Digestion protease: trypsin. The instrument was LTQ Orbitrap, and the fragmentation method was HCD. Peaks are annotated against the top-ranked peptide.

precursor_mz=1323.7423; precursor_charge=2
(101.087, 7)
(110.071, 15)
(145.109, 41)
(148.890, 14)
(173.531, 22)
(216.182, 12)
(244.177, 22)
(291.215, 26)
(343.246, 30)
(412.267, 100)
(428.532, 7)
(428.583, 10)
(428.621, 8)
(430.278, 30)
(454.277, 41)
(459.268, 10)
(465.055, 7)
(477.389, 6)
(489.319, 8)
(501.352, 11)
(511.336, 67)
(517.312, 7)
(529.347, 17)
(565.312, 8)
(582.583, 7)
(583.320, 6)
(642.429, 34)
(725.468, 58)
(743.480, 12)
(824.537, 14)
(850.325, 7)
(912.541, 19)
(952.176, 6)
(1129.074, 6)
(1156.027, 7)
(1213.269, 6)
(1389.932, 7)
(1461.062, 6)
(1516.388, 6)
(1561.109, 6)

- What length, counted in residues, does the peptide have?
  19 residues long.

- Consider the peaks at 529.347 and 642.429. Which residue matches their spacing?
  The interval measures 113.082 and matches leucine or isoleucine (L/I), residue mass 113.084.

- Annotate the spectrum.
  y1: 291.215
y2: 454.277
y3: 583.320
y5: 912.541
b1: 244.177
b2: 343.246
b3: 430.278
b4: 529.347
b5: 642.429
b6: 743.480
y3-H2O: 565.312
b3-H2O: 412.267
b4-H2O: 511.336
b6-H2O: 725.468
b7-H2O: 824.537
a1: 216.182
a4: 501.352
internal GK[+144.1021]E: 459.268
H immonium: 110.071
cleaved tag: 145.109

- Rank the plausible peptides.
  [+144.1021]-VVSVLTVVHQDWLNGK[+144.1021]EYK[+144.1021] (prob. 90%)

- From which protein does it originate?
  Immunoglobulin heavy constant gamma 2 (IGHG2, P01859), residues 181 to 199.

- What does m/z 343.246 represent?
  It is b2 at m/z 343.246: the first 2 residues (VV), charge 1+.